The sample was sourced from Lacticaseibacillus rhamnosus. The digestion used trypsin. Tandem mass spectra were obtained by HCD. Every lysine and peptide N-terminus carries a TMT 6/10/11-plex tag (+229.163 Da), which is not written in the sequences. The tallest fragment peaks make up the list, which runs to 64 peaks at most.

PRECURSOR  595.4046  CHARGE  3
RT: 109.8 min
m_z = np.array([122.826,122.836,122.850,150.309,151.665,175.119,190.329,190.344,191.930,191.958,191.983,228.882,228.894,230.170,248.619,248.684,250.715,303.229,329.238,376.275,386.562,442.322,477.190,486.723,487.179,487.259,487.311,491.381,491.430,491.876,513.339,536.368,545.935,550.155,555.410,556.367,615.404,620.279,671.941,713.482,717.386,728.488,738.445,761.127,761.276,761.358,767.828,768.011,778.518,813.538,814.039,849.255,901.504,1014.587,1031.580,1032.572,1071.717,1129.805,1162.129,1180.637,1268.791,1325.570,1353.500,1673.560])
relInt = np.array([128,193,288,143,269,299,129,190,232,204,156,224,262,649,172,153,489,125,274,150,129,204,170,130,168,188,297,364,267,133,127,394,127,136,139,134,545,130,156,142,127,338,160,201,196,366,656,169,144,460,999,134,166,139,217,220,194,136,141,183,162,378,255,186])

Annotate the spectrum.
* 376.275 = y1 +K
* 1071.717 = y6
* 536.368 = y6²⁺
* 615.404 = y8²⁺ +SA
* 671.941 = y9²⁺ +I
* 728.488 = y10²⁺ +L
* 329.238 = b1 +V
* 442.322 = b2 +L
* 555.410 = b3 +I
* 713.482 = b5 +SA
* 230.170 = tag ion

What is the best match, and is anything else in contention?
VLISAPAGKIK
How sure: secure

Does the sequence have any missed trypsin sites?
The sequence shows 1: after K9.

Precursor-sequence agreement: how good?
Taking 595.4041 as the calculated m/z, the error equals +0.9 ppm.

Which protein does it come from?
Glyceraldehyde-3-phosphate dehydrogenase (gap, A0A0E3CRJ7), residues 122 to 132.

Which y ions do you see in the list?
y1, y6, y8, y9 and y10.